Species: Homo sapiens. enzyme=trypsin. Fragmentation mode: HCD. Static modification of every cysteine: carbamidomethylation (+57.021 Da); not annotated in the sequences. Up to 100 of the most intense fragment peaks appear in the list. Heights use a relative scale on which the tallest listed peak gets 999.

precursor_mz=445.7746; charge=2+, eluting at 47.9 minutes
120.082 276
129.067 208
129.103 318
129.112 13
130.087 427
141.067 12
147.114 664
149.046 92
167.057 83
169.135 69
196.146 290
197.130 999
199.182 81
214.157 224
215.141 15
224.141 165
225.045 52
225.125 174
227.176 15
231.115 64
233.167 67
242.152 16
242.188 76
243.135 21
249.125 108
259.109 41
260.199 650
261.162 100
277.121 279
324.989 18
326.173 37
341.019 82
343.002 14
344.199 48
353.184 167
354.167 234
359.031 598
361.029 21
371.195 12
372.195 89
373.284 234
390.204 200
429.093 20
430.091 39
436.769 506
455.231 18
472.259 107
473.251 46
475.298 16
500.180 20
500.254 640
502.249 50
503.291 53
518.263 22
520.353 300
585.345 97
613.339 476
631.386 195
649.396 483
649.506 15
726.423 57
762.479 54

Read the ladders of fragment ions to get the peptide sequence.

Charge 2+ and m/z 445.7746 put the neutral mass of the precursor at 889.535 Da.

Stepping through the y ions from the C-terminus, beginning from water plus a proton (19.018):
y1 147.114: +128.096 = K
y2 260.199: +113.085 = L/I
y3 373.284: +113.085 = L/I
y4 520.353: +147.069 = F
y5 649.396: +129.043 = E
y6 762.479: +113.083 = L/I
Last y ion to whole peptide (MH+): 128.06 = Q

The b ladder begins at 1.007 (a proton) and is read from the N-terminus:
b2 242.152: +241.145 = maybe L/I + Q; order not shown
b3 371.195: +129.043 = E
b4 518.263: +147.068 = F
Whole peptide (MH+, less water) minus the last b ion: 354.27 = a stretch that the mass alone does not identify

QIEFIIK matches; calculated mass 889.527 Da. Telling L from I takes more than these masses.

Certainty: 99%
Explained peaks: y1 147.11 | y2 260.20 | b4-H2O 500.25 | prec-H2O++ 436.77 | y5 649.40 | b5-H2O 613.34 | y1-NH3 130.09 | y1-H2O 129.10 | y4 520.35 | int(EF) 277.12 | immonium F 120.08 | b3-NH3 354.17 | y3 373.28 | a2 214.16 | int(IEF) 390.20 | y5-H2O 631.39 | b2-NH3 225.13 | b3-H2O 353.18 | b2-H2O 224.14 | int(EF-CO) 249.13 | int(FI) 261.16 | int(IEF-H2O) 372.20 | int(II-CO) 199.18 | y2-H2O 242.19 | int(FI-CO) 233.17 | b6-H2O 726.42 | y6 762.48 | int(IEFI) 503.29 | int(EF-H2O) 259.11 | b4 518.26 | int(IE) 243.14 | b2 242.15 | int(IE-CO) 215.14 | int(II) 227.18 | b3 371.20